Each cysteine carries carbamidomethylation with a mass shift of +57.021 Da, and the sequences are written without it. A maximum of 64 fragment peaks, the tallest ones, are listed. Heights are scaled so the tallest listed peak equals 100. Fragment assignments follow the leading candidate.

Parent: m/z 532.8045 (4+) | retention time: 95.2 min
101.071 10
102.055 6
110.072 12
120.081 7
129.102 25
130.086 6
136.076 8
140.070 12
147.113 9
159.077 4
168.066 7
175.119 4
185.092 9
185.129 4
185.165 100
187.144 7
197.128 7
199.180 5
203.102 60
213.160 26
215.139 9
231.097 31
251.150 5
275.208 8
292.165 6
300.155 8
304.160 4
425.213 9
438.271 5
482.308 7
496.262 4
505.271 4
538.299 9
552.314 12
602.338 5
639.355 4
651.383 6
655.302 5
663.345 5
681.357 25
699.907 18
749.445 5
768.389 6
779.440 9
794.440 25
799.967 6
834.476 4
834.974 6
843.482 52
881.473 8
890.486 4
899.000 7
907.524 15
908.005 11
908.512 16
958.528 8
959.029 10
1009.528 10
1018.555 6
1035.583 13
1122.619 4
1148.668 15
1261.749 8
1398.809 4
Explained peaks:
  147.113 y1
  275.208 y2
  438.271 y3
  552.314 y4
  681.357 y5
  794.440 y6
  907.524 y7
  1035.583 y8
  1148.668 y9
  1261.749 y10
  1398.809 y11
  699.907 y11^2+
  749.445 y12^2+
  799.967 y13^2+
  843.482 y14^2+
  908.005 y15^2+
  958.528 y16^2+
  639.355 y16^3+
  213.160 b2
  129.102 y1-18
  130.086 y1-17
  663.345 y5-18
  1018.555 y8-17
  834.476 y14-18^2+
  834.974 y14-17^2+
  899.000 y15-18^2+
  602.338 b11-18^2+
  185.165 a2
  187.144 int(IT-28)
  197.128 int(IT-18)
  203.102 int(TE-28)
  215.139 int(IT)
  231.097 int(TE)
  251.150 int(HL)
  292.165 int(YK)
  425.213 int(STVH)
  101.071 Q immonium
  102.055 E immonium
  110.072 H immonium
  136.076 Y immonium
  908.512 y15^2+ iso1
  959.029 y16^2+ iso1
Plausible peptides:
1) VITESTVHLIQLLENYKK 99%
Share of listed intensity explained: 82%

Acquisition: The sample analysed here came from Homo sapiens. The sample: material: saliva; clinical group: healthy; fraction: 8. Proteolytic enzyme: trypsin. The data were collected using HCD fragmentation.